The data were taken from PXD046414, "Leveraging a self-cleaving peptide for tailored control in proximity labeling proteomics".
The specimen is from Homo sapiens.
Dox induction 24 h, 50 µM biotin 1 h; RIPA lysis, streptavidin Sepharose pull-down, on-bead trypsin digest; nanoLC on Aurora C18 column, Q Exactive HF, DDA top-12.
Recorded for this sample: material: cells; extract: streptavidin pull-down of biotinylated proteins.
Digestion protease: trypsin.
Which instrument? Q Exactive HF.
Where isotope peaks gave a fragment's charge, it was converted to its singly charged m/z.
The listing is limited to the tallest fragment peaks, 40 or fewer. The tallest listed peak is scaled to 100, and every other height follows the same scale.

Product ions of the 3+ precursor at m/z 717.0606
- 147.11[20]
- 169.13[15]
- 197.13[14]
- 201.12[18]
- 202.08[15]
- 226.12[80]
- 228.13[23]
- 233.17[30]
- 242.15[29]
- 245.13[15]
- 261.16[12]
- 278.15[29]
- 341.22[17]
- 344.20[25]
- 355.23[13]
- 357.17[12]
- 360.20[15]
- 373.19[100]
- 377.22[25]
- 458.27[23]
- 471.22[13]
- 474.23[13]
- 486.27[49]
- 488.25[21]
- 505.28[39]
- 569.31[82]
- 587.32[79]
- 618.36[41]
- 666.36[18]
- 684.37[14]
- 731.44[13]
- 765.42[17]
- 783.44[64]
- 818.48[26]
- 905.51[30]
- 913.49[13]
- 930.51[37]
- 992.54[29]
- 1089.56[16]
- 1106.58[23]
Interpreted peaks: 373.19 = b3, 569.31 = b5-H2O, 226.12 = b2, 587.32 = b5, 783.44 = b7, 486.27 = b4, 618.36 = y5, 505.28 = y4, 930.51 = b8, 905.51 = y8, 233.17 = FI-CO internal, 278.15 = y2, 242.15 = IQ internal, 992.54 = y9, 818.48 = y7, 377.22 = y3, 344.20 = PVF internal, 1106.58 = y10, 458.27 = a4, 228.13 = IN internal, 488.25 = y4-NH3, 147.11 = y1, 666.36 = b6-H2O, 201.12 = SI internal, 341.22 = IQV internal, 765.42 = b7-H2O, 1089.56 = y10-NH3, 169.13 = PV-CO internal, 360.20 = y3-NH3, 202.08 = NS internal, 197.13 = PV internal, 684.37 = b6, 355.23 = IIQ internal, 731.44 = y6, 261.16 = FI internal
Candidate: PQFITPVFINSSSIIQVMK
Match probability: 0.99
Modified residues: none; Monoisotopic mass: 2148.1653 Da; Explained intensity: 94%; Bonds covered: 17 of 18; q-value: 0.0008; Neutral mass: 2148.160 Da; Order not shown by the fragments: P1-Q2